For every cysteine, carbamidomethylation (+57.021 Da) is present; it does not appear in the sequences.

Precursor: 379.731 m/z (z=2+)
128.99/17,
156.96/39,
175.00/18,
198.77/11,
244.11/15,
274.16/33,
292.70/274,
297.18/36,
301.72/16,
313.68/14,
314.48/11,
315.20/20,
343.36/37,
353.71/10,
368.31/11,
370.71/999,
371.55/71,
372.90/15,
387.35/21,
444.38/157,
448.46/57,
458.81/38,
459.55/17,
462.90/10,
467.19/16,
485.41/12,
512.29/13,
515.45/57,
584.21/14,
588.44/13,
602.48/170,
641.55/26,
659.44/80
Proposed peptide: VGSAGIVR, probability 99%
Modifications: none | Chemical formula: C32H59N11O10 | Monoisotopic mass: 757.4446 Da | Measured neutral mass: 757.447 Da | Order not fixed by the main ion series: V7-R8
Explained peaks: y2 = 274.16, y6-H2O 2+ = 292.70, b4-H2O = 297.18, b4 = 315.20, parent-H2O 2+ = 370.71, y3 = 387.35, y4 = 444.38, y5 = 515.45, y6 = 602.48, y7-H2O = 641.55, y7 = 659.44

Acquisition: Recorded for this sample: organism: Thraustochytrium sp; strain: ATCC 26185; material: cells; treatment: NaCl 0 g/L. Enzyme: trypsin. MS2 fragmentation method: CID. Low-resolution MS/MS; allow 0.5 m/z on fragment masses.